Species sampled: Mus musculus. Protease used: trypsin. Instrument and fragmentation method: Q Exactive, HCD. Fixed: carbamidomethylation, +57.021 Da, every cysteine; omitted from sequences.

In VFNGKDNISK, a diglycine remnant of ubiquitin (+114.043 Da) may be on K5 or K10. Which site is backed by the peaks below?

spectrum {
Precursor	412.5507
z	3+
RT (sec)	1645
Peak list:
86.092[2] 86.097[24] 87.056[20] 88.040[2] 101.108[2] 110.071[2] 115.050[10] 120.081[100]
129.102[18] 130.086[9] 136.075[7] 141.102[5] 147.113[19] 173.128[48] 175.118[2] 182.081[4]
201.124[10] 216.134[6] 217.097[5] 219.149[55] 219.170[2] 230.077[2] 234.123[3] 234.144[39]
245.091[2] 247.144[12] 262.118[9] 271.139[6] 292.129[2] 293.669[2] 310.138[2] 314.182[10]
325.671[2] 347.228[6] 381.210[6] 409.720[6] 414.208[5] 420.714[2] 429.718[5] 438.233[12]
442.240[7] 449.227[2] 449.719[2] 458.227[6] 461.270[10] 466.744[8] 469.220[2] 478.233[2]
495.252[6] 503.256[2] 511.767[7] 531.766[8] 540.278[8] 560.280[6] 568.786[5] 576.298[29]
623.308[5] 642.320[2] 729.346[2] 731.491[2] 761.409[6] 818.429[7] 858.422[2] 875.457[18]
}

For y1 at 147.113, y2 at 234.144 and y5 at 576.298, K5 gives a match and placement on K10 gives none. The site is K5, that is, VFNGK(gg)DNISK.

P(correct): 99%
Explained peaks: {"L/I immonium": 86.097, "N immonium": 87.056, "D immonium": 88.040, "K immonium": 101.108, "F immonium": 120.081, "y1-H2O": 129.102, "y1-NH3": 130.086, "y1": 147.113, "internal IS-CO": 173.128, "internal IS": 201.124, "y2-H2O": 216.134, "a2": 219.149, "internal DN": 230.077, "internal FN-CO": 234.123, "y2": 234.144, "b2": 247.144, "internal FN": 262.118, "y3": 347.228, "y6++": 409.720, "internal NGK(gg)": 414.208, "y7-NH3++": 429.718, "y7++": 438.233, "y4": 461.270, "y8++": 495.252, "y9++": 568.786, "y5": 576.298, "y6": 818.429, "y7-NH3": 858.422, "y7": 875.457}